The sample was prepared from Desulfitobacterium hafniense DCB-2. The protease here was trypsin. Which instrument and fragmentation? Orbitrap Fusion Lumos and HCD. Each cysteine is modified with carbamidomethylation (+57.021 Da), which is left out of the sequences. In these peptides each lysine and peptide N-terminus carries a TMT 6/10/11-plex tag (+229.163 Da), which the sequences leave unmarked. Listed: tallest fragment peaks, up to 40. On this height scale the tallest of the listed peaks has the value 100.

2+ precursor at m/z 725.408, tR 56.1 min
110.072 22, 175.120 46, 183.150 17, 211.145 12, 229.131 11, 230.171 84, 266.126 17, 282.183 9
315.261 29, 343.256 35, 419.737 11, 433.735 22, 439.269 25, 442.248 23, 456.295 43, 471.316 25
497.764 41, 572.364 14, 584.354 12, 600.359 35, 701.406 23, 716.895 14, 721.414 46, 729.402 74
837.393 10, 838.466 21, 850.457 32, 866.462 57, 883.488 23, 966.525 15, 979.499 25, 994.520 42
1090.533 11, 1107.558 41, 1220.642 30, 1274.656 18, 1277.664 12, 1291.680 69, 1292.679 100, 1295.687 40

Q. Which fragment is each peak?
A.
- y1, 175.12
- y4, 456.30
- y5, 584.35
- y6, 721.41
- y7, 850.46
- y8, 979.50
- y9, 1107.56
- b1, 343.26
- b2, 471.32
- b3, 600.36
- b4, 729.40
- b5, 866.46
- b5^2, 433.74
- b6, 994.52
- b6^2, 497.76
- y2-NH3, 229.13
- y4-NH3, 439.27
- y9-NH3, 1090.53
- a1, 315.26
- a3, 572.36
- a4, 701.41
- a5, 838.47
- a6, 966.53
- precursor-NH3^2, 716.90
- internal PL-CO, 183.15
- internal PL, 211.15
- internal HQ, 266.13
- internal PLA, 282.18
- imm(H), 110.07
- tag ion, 230.17

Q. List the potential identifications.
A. LQEEHQPLAR
Conf.: 0.99

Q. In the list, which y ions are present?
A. y1, y4, y5, y6, y7, y8 and y9.

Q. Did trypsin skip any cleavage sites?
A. No site was missed.

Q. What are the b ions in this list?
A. b1, b2, b3, b4, b5 and b6.